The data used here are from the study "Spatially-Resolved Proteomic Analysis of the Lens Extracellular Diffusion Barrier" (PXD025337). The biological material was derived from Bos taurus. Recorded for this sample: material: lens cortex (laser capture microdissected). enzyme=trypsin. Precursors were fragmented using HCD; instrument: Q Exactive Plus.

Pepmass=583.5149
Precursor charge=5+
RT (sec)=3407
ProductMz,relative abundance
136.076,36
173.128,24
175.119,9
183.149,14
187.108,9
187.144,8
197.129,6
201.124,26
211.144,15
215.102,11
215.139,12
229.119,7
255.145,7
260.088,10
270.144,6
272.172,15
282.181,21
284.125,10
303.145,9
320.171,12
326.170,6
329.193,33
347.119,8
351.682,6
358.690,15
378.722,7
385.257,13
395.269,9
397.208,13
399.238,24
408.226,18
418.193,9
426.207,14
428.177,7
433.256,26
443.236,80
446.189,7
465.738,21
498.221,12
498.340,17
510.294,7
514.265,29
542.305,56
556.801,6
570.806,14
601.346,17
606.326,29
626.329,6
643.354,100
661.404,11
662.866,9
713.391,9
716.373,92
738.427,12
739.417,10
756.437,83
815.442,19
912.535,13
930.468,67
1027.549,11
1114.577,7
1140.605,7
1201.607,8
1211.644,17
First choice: YRIPADVDPLAITSSLSSDGVLTVNGPR
Reliability: 99%
Modified residues: none; Chemical formula: C127H209N35O43; Calculated mass: 2912.5244 Da; Precursor error: +4.7 ppm; Bond coverage: 22 of 27; From protein: Alpha-crystallin B chain (CRYAB, P02510); Residues: 122-149; Organism: Bos taurus; Order taken from the database: Y1-R2, P4-A5, S14-L16, G20-V21
Interpreted peaks: imm Y 136.076 | internal SL-CO 173.128 | y1 175.119 | internal IP-CO 183.149 | internal DV-CO 187.108 | internal IT-CO 187.144 | internal IT-H2O 197.129 | internal SL 201.124 | internal IP 211.144 | internal DV 215.102 | internal IT 215.139 | y2-NH3 255.145 | internal SDG 260.088 | y2 272.172 | internal IPA 282.181 | internal PAD 284.125 | b2-NH3 303.145 | b2 320.171 | internal DPL 326.170 | y3 329.193 | internal SSDG 347.119 | b6++ 358.690 | y7++ 378.722 | internal PLAI 395.269 | internal IPAD 397.208 | b7++ 408.226 | y4-NH3 426.207 | b3 433.256 | y4 443.236 | b8++ 465.738 | internal PADVD 498.221 | b9++ 514.265 | y5 542.305 | b10++ 570.806 | b5 601.346 | b11++ 606.326 | y6-NH3 626.329 | y6 643.354 | b12++ 662.866 | b13++ 713.391 | b6 716.373 | y7-H2O 738.427 | y7-NH3 739.417 | y7 756.437 | b7 815.442 | y9 912.535 | b8 930.468 | y10 1027.549 | y11 1114.577 | b10 1140.605 | y12 1201.607 | b11 1211.644